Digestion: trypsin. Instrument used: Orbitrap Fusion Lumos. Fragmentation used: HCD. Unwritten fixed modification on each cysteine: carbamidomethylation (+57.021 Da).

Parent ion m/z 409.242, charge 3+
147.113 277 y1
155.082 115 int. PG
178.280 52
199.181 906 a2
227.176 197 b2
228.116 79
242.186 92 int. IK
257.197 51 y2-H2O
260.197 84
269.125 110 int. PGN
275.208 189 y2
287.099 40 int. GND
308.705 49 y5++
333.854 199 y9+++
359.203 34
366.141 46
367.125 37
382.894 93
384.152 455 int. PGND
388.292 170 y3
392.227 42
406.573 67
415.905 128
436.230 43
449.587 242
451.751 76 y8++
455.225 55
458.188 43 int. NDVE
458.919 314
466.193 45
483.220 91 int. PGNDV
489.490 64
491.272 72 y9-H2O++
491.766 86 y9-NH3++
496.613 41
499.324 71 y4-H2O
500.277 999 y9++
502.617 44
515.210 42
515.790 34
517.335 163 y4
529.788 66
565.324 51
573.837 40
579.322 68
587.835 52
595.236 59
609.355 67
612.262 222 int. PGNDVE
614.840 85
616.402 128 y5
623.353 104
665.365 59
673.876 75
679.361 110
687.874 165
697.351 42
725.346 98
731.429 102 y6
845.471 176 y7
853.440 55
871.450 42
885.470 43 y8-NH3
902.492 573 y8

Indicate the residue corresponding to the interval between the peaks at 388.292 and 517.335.
Between the peaks lies a gap of 129.043, matching glutamate (E), for which the residue mass is 129.043.

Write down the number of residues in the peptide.
Residues: 11.

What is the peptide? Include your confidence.
LLPGNDVEIKK
Estimated confidence: confident
Next best: none